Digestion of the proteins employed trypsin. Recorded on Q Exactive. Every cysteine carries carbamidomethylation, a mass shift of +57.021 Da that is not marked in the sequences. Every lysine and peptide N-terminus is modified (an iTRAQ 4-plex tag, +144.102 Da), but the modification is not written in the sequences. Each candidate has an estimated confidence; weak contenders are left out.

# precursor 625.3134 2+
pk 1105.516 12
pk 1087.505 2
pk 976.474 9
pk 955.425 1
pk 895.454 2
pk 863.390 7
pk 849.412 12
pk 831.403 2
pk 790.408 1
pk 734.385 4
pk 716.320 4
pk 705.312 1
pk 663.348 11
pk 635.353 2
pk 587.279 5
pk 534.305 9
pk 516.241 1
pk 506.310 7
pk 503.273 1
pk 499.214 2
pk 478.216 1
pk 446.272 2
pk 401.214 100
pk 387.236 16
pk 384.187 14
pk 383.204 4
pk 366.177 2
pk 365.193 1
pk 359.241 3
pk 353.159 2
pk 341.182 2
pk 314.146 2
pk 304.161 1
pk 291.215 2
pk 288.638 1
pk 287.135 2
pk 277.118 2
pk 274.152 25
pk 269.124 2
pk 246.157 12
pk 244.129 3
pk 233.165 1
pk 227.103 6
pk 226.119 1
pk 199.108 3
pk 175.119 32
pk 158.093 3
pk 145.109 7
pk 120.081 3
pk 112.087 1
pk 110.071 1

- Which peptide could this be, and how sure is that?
  ELFEADPER
Posterior probability: 0.99
Next best: none found

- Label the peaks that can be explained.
  Imm-R-NH3 at 112.09 | Imm-F at 120.08 | tag ion at 145.11 | y1-NH3 at 158.09 | y1 at 175.12 | internal-PE-CO at 199.11 | internal-PE at 227.10 | a1 at 246.16 | b1 at 274.15 | internal-FE at 277.12 | y2-NH3 at 287.14 | y2 at 304.16 | a2 at 359.24 | y3-H2O at 383.20 | y3-NH3 at 384.19 | b2 at 387.24 | y3 at 401.21 | y4-NH3 at 499.21 | a3 at 506.31 | y4 at 516.24 | b3 at 534.31 | y5 at 587.28 | a4 at 635.35 | b4 at 663.35 | y6 at 716.32 | b5 at 734.39 | b6-H2O at 831.40 | b6 at 849.41 | y7 at 863.39 | y8 at 976.47

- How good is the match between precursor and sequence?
  m/z calculated: 625.3127. Resulting error: +1.1 ppm.

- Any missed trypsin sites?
  None were missed.